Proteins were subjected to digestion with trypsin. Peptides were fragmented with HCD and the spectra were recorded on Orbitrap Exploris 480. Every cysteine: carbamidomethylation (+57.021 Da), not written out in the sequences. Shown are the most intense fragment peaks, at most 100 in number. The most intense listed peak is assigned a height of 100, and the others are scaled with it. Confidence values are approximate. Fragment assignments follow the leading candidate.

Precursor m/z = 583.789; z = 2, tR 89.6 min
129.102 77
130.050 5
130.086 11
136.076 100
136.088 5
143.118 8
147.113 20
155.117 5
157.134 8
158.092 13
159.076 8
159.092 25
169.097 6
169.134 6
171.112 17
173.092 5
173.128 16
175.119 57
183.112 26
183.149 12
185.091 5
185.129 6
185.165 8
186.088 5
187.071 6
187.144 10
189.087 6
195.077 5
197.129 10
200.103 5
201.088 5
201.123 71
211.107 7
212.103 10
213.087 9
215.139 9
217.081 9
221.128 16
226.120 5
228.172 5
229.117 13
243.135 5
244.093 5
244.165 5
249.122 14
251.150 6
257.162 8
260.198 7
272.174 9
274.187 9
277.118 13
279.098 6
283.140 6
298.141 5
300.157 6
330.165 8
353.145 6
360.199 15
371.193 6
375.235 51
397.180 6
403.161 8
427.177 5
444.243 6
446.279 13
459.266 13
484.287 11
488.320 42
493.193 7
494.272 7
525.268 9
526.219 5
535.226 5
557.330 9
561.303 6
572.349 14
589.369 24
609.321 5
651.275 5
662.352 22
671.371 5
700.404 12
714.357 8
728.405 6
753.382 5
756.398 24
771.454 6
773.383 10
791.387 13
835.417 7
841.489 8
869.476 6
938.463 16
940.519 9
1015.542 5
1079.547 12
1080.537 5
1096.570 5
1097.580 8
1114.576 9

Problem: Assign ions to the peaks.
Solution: 147.113 is y1 +K, 260.198 is y2 +I, 446.279 is y3 +W, 561.303 is y4 +D, 662.352 is y5 +T, 791.387 is y6 +E, 938.463 is y7 +F, 229.117 is b2 +EV, 129.102 is y1-18, 130.086 is y1-17, 773.383 is y6-18, 211.107 is b2-18, 201.123 is a2, 159.092 is imm. W

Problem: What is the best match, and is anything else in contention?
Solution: EVFETDWIK
Chance of being right: 99%
Probably mixed in: KVSELYDMIHPNANETLTVR, charge 4, m/z 583.30; its peaks: 175.119 is y1, 228.172 is b2, 274.187 is y2, 375.235 is y3, 444.243 is b4, 488.320 is y4, 557.330 is b5, 589.369 is y5, 835.417 is b7, 1079.547 is b9